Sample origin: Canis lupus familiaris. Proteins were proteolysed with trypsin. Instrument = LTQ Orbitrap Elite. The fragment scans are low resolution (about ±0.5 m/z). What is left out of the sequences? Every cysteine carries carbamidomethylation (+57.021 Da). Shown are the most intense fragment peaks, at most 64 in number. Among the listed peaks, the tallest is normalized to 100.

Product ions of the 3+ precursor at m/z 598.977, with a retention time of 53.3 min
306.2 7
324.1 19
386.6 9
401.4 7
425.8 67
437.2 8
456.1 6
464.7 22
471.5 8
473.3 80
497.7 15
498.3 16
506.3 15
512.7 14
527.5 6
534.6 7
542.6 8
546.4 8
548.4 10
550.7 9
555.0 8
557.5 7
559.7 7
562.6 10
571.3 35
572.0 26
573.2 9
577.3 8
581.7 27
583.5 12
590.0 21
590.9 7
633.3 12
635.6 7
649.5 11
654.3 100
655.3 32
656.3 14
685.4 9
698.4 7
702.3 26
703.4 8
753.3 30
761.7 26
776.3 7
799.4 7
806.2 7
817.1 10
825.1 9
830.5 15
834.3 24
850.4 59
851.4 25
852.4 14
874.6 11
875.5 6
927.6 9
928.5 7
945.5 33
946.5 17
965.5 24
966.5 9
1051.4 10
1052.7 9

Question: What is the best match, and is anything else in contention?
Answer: KGSQTSLKDPVGVYCR
Probability: 99%

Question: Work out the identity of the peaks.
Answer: y7^2 (425.8); b9^2 (473.3); y3 (498.3); b10-H2O^2 (512.7); b11^2 or b6-H2O (571.3); b13^2 (649.5); y5 (654.3); y5 isotope (655.3); b7 (702.3); b7 isotope (703.4); y6 (753.3); b8 (830.5); y7 (850.4); y7 isotope (851.4); b9 (945.5); b9 isotope (946.5); y8 (965.5); y8 isotope (966.5)

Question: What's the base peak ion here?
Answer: The peak at m/z 654.3 is assigned to y5, which represents the last 5 residues (GVYCR), charge 1+.

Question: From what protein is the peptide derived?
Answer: Kinesin-like protein (KIF23, A0A8C0YX46), residues 16 to 31.

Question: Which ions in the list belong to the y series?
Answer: y3, y5, y6, y7 and y8.

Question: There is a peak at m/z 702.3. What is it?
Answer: The peak at m/z 702.3 belongs to b7, i.e. the first 7 residues (KGSQTSL), charge 1+.